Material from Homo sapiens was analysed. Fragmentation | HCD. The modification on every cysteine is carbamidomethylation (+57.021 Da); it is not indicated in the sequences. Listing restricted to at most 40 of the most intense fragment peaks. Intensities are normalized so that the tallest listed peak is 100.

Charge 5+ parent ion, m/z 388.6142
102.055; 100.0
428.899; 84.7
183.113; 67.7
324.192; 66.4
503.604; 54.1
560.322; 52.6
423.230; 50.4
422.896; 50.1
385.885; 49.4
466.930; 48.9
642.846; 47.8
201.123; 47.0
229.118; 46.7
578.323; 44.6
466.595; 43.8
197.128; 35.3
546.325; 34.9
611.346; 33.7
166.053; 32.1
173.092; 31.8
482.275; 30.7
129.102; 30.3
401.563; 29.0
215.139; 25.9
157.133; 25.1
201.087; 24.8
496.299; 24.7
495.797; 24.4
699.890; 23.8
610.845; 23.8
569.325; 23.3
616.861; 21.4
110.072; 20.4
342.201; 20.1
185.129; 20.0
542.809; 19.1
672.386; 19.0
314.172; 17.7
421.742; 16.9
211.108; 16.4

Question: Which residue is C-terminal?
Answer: It is methionine (M).

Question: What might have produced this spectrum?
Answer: EVLAELEALERRVHKM(ox)
Confidence: 99%

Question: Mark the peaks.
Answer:
a1 102.055
y10+++ 428.899
b3-H2O 324.192
y9+++ 385.885
y11+++ isotope 466.930
y10++ 642.846
a2 201.123
b2 229.118
y9++ 578.323
y11+++ 466.595
y9-CH4SO++ 546.325
y10-CH4SO++ isotope 611.346
y1 166.053
internal AE-CO 173.092
internal LA-CO 157.133
internal AE 201.087
y10-CH4SO++ 610.845
y9-H2O++ 569.325
H immonium 110.072
b3 342.201
internal LA 185.129
y8++ 542.809
internal LAE 314.172
y6++ 421.742
b2-H2O 211.108

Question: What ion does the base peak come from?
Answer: The peak at m/z 102.055 is a1: the first residue (E), charge 1+, minus CO.